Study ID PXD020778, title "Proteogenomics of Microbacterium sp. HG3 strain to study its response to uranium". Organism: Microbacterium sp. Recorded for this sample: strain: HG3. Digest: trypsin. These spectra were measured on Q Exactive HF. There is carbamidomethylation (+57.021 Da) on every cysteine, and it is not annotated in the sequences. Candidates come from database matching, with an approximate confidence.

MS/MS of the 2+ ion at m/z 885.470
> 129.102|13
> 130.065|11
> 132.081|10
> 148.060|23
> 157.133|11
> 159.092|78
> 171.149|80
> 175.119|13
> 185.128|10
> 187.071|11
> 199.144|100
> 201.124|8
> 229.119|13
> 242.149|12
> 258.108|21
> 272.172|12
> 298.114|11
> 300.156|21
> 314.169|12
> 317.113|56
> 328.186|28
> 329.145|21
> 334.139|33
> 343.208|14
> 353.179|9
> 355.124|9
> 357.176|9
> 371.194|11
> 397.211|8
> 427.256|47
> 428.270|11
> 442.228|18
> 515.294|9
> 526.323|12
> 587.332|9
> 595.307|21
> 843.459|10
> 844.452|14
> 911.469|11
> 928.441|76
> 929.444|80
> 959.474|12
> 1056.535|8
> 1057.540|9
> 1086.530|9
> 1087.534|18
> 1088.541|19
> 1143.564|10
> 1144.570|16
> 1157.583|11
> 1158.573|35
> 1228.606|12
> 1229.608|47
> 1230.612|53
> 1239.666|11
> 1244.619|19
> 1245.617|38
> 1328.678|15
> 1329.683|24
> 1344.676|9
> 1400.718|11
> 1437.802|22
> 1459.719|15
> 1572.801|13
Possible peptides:
* VVLDVTSKPPGTIEWE [0.99]
Modified residues: none; Calculated monoisotopic mass: 1768.9247 Da; Matched intensity: 44%; Bonds covered: 8 of 15; Precursor neutral mass: 1768.925 Da; Residues whose order the peaks leave open: L3-D4, P9-E14
Assignments: y1 = 148.060, y2 = 334.139, y8 = 928.441, y9 = 1056.535, y10 = 1143.564, y11 = 1244.619, b2 = 199.144, b4 = 427.256, b5 = 526.323, a2 = 171.149, int. VLD = 328.186, int. PPGT = 353.179, int. PPGTIE = 595.307, imm(W) = 159.092, y8 isotope = 929.444, y9 isotope = 1057.540